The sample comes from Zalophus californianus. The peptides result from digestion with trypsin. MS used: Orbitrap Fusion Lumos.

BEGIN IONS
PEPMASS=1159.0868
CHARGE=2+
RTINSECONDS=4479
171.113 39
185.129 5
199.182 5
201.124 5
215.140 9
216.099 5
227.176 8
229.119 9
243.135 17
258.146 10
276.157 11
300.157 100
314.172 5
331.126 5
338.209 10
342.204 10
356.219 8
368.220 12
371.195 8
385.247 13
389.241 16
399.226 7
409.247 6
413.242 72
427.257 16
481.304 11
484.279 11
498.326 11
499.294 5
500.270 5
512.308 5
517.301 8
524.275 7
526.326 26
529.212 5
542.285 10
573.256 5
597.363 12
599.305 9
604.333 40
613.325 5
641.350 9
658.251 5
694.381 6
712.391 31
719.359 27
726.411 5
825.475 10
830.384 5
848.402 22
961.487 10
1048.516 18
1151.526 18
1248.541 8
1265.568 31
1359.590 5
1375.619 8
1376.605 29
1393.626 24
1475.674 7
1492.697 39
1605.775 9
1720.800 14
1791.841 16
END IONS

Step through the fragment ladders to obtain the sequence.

The neutral mass is 2316.159 Da for the 2+ precursor at m/z 1159.0868.

y ions, from the C-terminus, starting at water plus a proton (19.018):
y2 276.157: +257.139 = a gap (could be E + K, or R + T, in either order)
y3 389.241: +113.084 = L/I
y4 517.301: +128.060 = Q
y5 604.333: +87.032 = S
y6 719.359: +115.026 = D
y7 848.402: +129.043 = E
y8 961.487: +113.085 = L/I
y9 1048.516: +87.029 = S
y10 1151.526: +103.010 = C
y11 1265.568: +114.042 = N
y12 1393.626: +128.058 = Q
y13 1492.697: +99.071 = V
y14 1605.775: +113.078 = L/I
y15 1720.800: +115.025 = D
y16 1791.841: +71.041 = A
Interval from the last y ion to the full peptide (MH+): 525.33 = unidentified residues

Take a proton (1.007) as the start and read the b series from the N-terminus:
b2 171.113: +170.106 = a gap (could be A + V, or G + L/I, in either order)
b3 300.157: +129.044 = E
b4 413.242: +113.085 = L/I
b5 526.326: +113.084 = L/I
b6 597.363: +71.037 = A
b7 712.391: +115.028 = D
b8 825.475: +113.084 = L/I

Reading, N- to C-terminus: <gap 170.106>ELLADLVQNCSLEDSQL<gap 257.139> (unresolved stretches are given as masses). Mass does not tell L from I, so L stands for either.

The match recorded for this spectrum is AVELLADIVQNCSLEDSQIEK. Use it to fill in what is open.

AV accounts for the 170.106 gap (calc. 170.106).
EK accounts for the 257.139 gap (calc. 257.138).
Its calculated mass is 2316.152 Da, and the precursor gives 2316.159.

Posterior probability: 0.99
Fragment annotation:
b3	300.157
b4	413.242
y5	604.333
y13	1492.697
b2	171.113
y11	1265.568
b7	712.391
y12-NH3	1376.605
y6	719.359
b5	526.326
y12	1393.626
y7	848.402
y9	1048.516
y10	1151.526
int(EL)	243.135
int(ELLA)	427.257
y16	1791.841
y3	389.241
y15	1720.800
a4	385.247
b6	597.363
y2	276.157
y2-H2O	258.146
int(ELL-H2O)	338.209
b8	825.475
y8	961.487
int(VEL)	342.204
y14	1605.775
int(VE)	229.119
int(EL-CO)	215.140
y4	517.301
int(ELL)	356.219
int(QIE)	371.195
y12-H2O	1375.619
int(LL)	227.176
y11-NH3	1248.541
int(ADIV)	399.226
y13-NH3	1475.674
b7-H2O	694.381
y4-H2O	499.294
int(LL-CO)	199.182
int(DSQ)	331.126
int(SL)	201.124
y7-H2O	830.384
int(LA)	185.129
int(SQ)	216.099
y4-NH3	500.270